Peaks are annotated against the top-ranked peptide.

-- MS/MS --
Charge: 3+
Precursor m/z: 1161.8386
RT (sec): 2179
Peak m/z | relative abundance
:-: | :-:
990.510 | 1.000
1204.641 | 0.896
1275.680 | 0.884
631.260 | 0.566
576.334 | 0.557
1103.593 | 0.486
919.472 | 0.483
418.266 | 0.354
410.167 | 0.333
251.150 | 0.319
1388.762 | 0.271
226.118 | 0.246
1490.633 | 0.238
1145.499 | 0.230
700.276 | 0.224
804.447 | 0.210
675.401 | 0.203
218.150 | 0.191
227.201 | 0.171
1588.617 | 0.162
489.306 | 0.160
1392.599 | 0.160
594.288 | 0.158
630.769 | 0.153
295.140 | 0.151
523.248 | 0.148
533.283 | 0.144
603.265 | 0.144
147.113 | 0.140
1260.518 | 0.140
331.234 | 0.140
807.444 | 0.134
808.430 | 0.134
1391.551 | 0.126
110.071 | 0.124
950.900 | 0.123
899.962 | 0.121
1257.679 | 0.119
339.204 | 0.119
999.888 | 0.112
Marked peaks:
mz,ion
147.113,y1
218.150,y2
331.234,y3
418.266,y4
489.306,y5
576.334,y6
675.401,y7
804.447,y8
919.472,y9
990.510,y10
1103.593,y11
1204.641,y12
1275.680,y13
1388.762,y14
807.444,y16++
251.150,b2
631.260,b5
1588.617,b14
1257.679,y13-H2O
533.283,b5-H3PO4
700.276,b6-H2O
1145.499,b11-H3PO4
1260.518,b12-H3PO4
630.769,b12-H3PO4++
1490.633,b14-H3PO4
603.265,a5
226.118,PQ internal
339.204,PQL internal
110.071,immonium H
Top candidate: HLS[+79.9663]NVSST[+79.9663]GSIDMVDS[+79.9663]PQLATLADEVSASLAK
Confidence: 25%
Close rivals: HLS[+79.9663]NVSSTGS[+79.9663]IDMVDS[+79.9663]PQLATLADEVSASLAK, 25%; HLS[+79.9663]NVS[+79.9663]STGSIDMVDS[+79.9663]PQLATLADEVSASLAK, 25%; HLS[+79.9663]NVSS[+79.9663]TGSIDMVDS[+79.9663]PQLATLADEVSASLAK, 20%
Localization is not certain.
Taxon: Homo sapiens

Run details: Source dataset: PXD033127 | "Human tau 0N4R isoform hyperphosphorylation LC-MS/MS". The origin of the sample is Homo sapiens. Sample conditions: material: recombinant tau 0N4R protein; genotype: wild type tau; treatment: PKA then SAPK4 phosphorylation. Digestion protease: trypsin. Instrument = Q Exactive.